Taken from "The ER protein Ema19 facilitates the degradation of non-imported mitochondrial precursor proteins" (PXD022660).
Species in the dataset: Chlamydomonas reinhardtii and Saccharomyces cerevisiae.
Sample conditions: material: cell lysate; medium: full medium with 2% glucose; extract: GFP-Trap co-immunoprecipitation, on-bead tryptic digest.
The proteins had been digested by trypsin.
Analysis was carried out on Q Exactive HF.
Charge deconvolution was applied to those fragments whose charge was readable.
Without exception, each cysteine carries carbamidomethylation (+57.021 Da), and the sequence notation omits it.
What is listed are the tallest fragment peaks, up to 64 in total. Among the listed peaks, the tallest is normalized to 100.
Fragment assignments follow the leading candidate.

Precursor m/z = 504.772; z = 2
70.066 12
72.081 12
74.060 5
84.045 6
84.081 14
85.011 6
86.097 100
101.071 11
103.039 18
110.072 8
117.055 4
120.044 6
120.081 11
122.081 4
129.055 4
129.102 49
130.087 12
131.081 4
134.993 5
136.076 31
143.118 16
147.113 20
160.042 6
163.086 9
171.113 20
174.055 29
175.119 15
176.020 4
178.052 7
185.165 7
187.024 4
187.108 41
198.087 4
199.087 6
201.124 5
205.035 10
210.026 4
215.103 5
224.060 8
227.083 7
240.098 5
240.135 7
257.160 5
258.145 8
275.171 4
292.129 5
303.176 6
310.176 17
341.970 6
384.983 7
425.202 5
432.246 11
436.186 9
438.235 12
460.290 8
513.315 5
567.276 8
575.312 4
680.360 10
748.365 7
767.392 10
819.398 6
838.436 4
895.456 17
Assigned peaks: 147.113 [y1 +K] | 275.171 [y2 +Q] | 438.235 [y3 +Y] | 567.276 [y4 +E] | 680.360 [y5 +I] | 838.436 [y7 +SA] | 895.456 [y8 +G] | 171.113 [b2 +IG] | 258.145 [b3 +S] | 129.102 [y1-H2O] | 130.087 [y1-NH3] | 257.160 [y2-H2O] | 240.135 [b3-H2O] | 143.118 [a2] | 84.045 [immonium E-H2O] | 84.081 [immonium K-NH3] | 86.097 [immonium L/I] | 101.071 [immonium Q] | 136.076 [immonium Y]
Assignment: IGSAIEYQK (confidence 0.99)
Formula: C45H73N11O15
Calculated mass: 1007.5288 Da
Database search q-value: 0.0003
Source protein: Myosin-5 (MYO5, Q04439)
Residues the ladder does not order: none